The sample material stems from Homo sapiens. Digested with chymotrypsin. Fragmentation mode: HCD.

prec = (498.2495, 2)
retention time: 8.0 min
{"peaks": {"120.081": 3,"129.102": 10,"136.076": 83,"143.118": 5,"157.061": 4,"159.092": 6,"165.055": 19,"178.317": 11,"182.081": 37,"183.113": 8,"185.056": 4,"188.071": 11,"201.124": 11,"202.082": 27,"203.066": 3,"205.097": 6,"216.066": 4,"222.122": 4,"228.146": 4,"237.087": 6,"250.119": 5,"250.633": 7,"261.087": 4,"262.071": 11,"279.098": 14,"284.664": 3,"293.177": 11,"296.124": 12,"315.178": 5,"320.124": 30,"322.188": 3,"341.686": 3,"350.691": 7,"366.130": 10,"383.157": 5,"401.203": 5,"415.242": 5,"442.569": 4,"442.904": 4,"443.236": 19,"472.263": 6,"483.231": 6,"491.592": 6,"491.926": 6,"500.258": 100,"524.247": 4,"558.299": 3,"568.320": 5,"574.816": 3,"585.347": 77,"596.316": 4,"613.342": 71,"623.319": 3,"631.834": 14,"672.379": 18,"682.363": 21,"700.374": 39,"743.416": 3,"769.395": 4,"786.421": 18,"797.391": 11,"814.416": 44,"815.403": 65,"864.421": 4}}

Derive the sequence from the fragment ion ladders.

The precursor sits at m/z 498.2495 with charge 2+, so the neutral mass is 994.484 Da.

y series (read from the C-terminus; start 19.018, water plus a proton):
y1 182.081: +163.063 = Y
y2 296.124: +114.043 = N
y3 383.157: +87.033 = S
Subtract the last y ion from the whole peptide (MH+): 612.33 = an unread stretch

Reading the b ions from the N-terminus, with a proton (1.007) as the start:
b2 228.146: +227.139 = maybe A + R, or L/I + N, or Q + V; order not shown
b3 315.178: +87.032 = S
b4 443.236: +128.058 = Q
b5 500.258: +57.022 = G
b6 613.342: +113.084 = L/I
b7 700.374: +87.032 = S
b8 814.416: +114.042 = N
Last b ion to MH+ minus water: 163.07 = Y

Putting the steps together: [gap 227.139]SQGLSNY. This is not a full sequence. L is written for L/I.

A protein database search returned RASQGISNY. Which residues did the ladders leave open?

227.139: RA, 227.138 by calculation
Calculated mass 994.483 Da; observed 994.484 Da.

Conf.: secure, 99%
Matched peaks:
ion	m/z
b5	500.258
imm Y	136.076
a6	585.347
b6	613.342
b8	814.416
b7	700.374
y1	182.081
int. SN	202.082
b7-H2O	682.363
b4	443.236
a7	672.379
a8	786.421
y2-NH3	279.098
y2	296.124
int. IS	201.124
b8-NH3	797.391
y3-NH3	366.130
int. IS-H2O	183.113
b7 2+	350.691
b5 2+	250.633
a5	472.263
b5-NH3	483.231
a4	415.242
b3	315.178
y3	383.157
b4 2+	222.122
b2	228.146
b6-NH3	596.316
b7-H2O 2+	341.686